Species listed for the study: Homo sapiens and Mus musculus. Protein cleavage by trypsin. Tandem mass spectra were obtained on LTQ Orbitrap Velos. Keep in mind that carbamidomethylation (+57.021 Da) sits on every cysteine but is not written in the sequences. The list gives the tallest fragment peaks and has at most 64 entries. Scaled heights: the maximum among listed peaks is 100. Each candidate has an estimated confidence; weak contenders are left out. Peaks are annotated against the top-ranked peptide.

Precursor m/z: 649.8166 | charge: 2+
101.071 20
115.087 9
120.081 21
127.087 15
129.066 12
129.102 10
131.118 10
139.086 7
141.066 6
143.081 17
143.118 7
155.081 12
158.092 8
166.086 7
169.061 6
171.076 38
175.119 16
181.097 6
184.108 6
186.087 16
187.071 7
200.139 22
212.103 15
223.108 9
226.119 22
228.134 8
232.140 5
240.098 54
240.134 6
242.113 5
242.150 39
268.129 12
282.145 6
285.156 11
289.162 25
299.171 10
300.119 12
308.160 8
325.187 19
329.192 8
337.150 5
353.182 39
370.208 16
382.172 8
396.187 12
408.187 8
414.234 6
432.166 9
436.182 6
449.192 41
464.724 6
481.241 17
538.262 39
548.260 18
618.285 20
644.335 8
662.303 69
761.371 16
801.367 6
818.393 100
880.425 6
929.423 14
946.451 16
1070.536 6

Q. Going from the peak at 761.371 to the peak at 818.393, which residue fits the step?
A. For a gap of 57.022, the match is glycine (G), with residue mass 57.021.

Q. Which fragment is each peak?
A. y1 +R at 175.119; y2 +G at 232.140; y3 +G at 289.162; y4 +C at 449.192; y5 +V at 548.260; y6 +N at 662.303; y7 +V at 761.371; y8 +G at 818.393; y9 +Q at 946.451; b2 +(pyro)-QQ at 240.098; b3 +L at 353.182; b4 +Q at 481.241; b5 +G at 538.262; y1-NH3 at 158.092; y4-NH3 at 432.166; y8-NH3 at 801.367; y9-NH3 at 929.423; a2 at 212.103; a3 at 325.187; int QG at 186.087; int QL at 242.150; int QGV at 285.156; int LQG at 299.171; int QLQ at 370.208; immonium Q at 101.071

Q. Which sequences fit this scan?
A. (pyro)-QQLQGVNVCGGR, probability 99%

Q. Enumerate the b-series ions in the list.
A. b2, b3, b4 and b5.

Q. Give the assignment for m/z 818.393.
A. The signal at m/z 818.393 corresponds to y8, namely the last 8 residues (GVNVCGGR), charge 1+.